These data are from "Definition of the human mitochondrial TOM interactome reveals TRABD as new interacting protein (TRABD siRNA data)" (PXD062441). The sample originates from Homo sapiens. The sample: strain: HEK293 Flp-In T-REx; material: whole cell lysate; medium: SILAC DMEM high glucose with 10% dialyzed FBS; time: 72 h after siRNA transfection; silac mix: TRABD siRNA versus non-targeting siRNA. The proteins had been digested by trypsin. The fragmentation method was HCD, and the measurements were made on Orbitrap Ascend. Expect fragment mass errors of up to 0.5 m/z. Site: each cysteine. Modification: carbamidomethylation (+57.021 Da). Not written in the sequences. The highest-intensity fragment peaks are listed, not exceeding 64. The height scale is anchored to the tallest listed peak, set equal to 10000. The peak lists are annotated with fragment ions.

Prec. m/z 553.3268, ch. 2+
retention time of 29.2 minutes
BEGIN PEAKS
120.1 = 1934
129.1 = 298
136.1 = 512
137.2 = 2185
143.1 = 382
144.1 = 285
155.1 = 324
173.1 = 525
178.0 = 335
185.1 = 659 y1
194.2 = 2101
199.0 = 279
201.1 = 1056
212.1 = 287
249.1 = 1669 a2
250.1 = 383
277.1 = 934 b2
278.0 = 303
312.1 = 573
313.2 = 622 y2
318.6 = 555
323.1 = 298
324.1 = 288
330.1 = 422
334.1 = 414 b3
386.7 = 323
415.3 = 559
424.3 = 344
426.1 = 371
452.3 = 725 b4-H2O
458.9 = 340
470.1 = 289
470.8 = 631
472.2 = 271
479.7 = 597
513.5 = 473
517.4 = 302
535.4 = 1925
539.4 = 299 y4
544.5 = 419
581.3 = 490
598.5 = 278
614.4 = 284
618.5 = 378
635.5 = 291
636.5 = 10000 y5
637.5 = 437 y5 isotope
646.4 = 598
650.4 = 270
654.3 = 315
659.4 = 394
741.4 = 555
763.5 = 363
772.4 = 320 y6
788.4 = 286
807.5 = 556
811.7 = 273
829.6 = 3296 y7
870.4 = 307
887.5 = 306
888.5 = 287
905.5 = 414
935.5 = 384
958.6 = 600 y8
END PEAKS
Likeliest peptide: FEGK(+8.01)PLLQR(+10.01) (prob. 99%)
PTMs: a heavy SILAC label on K4 and a heavy SILAC label on R9
Molecular formula: C38[13C]12H82N8[15N]6O13
Explained intensity: 42%
Bonds covered: 7 of 8
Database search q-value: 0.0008
Organism: Homo sapiens
Precursor neutral mass: 1104.639 Da
Order not fixed by the main ion series: none